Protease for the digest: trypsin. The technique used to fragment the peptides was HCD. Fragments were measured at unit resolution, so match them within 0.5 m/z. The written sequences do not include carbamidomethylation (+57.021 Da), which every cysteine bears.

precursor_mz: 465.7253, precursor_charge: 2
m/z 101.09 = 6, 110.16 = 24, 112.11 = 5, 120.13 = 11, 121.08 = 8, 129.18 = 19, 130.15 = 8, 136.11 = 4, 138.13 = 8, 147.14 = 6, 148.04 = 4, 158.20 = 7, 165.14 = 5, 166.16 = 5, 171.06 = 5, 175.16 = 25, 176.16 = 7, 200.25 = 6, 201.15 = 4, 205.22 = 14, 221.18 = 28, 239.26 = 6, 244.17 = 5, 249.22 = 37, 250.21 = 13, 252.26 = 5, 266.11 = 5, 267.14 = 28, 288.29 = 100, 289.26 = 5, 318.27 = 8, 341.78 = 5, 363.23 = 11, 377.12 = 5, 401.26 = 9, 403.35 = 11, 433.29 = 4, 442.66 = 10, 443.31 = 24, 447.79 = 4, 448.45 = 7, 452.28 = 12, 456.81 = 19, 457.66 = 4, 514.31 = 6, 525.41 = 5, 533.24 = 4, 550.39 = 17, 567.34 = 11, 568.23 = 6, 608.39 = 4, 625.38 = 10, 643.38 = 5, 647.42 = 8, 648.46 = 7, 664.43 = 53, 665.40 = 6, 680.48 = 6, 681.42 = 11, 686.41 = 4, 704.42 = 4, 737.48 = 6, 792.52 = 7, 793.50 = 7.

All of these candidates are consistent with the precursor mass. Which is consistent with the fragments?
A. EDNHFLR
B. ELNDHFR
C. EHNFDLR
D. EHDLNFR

EHNFDLR (C). Matches (b and y ions) = 5 for A, 2 for B, 8 for C and 4 for D.

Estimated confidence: 0.99
Fragment matches: y1 = 175.16 | y2 = 288.29 | y3 = 403.35 | y4 = 550.39 | y5 = 664.43 | y6^2 = 401.26 | b2 = 267.14 | b5 = 643.38 | y1-NH3 = 158.20 | y5-NH3 = 647.42 | b2-H2O = 249.22 | b3-H2O = 363.23 | b5-H2O = 625.38 | a2 = 239.26 | parent-H2O^2 = 456.81 | imm H = 110.16 | imm F = 120.13 | y5+i = 665.40